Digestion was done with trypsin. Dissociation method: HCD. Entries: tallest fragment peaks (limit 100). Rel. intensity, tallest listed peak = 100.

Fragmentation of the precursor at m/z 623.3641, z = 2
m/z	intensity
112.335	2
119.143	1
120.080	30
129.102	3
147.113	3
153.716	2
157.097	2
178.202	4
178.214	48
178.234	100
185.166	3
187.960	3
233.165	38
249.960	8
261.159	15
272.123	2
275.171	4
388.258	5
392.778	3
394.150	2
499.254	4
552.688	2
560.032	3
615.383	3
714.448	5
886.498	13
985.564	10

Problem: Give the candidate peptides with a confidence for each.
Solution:
#1 FLVGDVNLLQK (confidence 0.99)

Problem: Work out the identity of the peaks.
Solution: 147.113 (y1), 275.171 (y2), 388.258 (y3), 615.383 (y5), 714.448 (y6), 886.498 (y8), 985.564 (y9), 261.159 (b2), 129.102 (y1-H2O), 233.165 (a2), 272.123 (int. VGD), 120.080 (imm. F)

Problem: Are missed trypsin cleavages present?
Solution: The peptide contains none.